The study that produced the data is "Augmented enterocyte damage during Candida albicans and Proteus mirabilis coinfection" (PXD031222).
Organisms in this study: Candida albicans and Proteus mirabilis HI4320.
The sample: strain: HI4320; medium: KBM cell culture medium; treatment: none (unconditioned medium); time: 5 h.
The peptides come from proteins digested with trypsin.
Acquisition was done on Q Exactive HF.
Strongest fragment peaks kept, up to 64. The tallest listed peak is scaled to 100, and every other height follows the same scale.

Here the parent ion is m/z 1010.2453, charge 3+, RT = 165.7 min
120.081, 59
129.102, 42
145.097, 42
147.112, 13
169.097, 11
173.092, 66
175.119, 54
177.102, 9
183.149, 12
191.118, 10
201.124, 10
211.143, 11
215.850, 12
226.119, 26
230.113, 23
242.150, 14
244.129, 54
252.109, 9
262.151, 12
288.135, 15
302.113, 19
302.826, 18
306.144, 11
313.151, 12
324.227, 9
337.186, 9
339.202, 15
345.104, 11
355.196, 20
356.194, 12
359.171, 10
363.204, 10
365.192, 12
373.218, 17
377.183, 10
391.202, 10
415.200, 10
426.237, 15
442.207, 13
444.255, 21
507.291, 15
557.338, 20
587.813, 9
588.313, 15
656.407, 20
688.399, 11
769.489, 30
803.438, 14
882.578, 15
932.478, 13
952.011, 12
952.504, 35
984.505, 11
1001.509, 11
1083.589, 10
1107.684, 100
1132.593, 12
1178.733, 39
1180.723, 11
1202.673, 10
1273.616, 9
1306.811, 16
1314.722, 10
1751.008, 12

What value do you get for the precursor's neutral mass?
Mass (neutral) 3027.714 Da, computed as (m/z − 1.00728) × 3.

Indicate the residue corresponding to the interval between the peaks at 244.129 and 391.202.
They sit 147.073 apart, and that matches phenylalanine (F) (residue mass 147.068).

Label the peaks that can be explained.
120.081,Imm-F
145.097,a2
169.097,internal AP
173.092,b2
175.119,y1
183.149,internal LP-CO
201.124,internal SL
211.143,internal LP
226.119,b3-H2O
242.150,internal QI
244.129,b3
252.109,internal HN
288.135,internal AFS-H2O
306.144,internal AFS
324.227,internal LPL
339.202,internal PQI
356.194,y3-NH3
363.204,a4
365.192,internal LHN
373.218,y3
377.183,internal AAFS
391.202,b4
444.255,y4
557.338,y5
656.407,y6
769.489,y7
882.578,y8
952.504,b18-H2O++
1107.684,y10
1178.733,y11
1306.811,y12
1751.008,y16

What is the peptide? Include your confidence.
TAAFSLPLLHNLDESLKAPQILVLAPTR
Match probability: 99%